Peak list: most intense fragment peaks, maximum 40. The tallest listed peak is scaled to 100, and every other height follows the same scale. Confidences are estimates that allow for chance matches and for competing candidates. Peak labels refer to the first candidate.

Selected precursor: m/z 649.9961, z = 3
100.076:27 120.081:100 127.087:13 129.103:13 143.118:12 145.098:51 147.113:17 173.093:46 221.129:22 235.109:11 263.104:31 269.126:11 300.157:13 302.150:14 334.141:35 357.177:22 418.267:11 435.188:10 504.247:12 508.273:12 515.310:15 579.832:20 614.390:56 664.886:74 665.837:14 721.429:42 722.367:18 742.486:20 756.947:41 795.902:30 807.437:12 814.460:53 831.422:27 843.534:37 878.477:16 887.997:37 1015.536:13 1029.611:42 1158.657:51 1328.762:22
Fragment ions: immonium F (120.081), y14++ (795.902), y15++ (831.422), y13++ (722.367), y8+ (878.477), y9+ (1015.536), IDA internal (300.157), y9++ (508.273), y7+ (807.437), b4-H2O+ (269.126)
Interpretation: GGTAAFIDAEHALDVAYAR
Match probability: 90%
Precursor error: +9.1 ppm; Share of listed intensity explained: 22%; Precursor neutral mass: 1946.966 Da; Residues the ladder does not order: G1-A4, I7-E10, L13-R19
Likely also present: ATFDALGIEWTKPVGTIK/3 at m/z 649.69, with y1+ (147.113), b2+ (173.093), y4+ (418.267), b4+ (435.188), y6+ (614.390), y7+ (742.486), y8+ (843.534), y9+ (1029.611), y10+ (1158.657), y12+ (1328.762)

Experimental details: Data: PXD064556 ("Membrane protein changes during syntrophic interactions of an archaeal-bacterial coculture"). The study's record names Nitratidesulfovibrio vulgaris str. Hildenborough and Methanococcus maripaludis S2. Sample conditions: material: whole cells; medium: CCMA medium, anaerobic, 37 °C; time: stationary phase. Digest: trypsin. Setup: Orbitrap Exploris 480, HCD.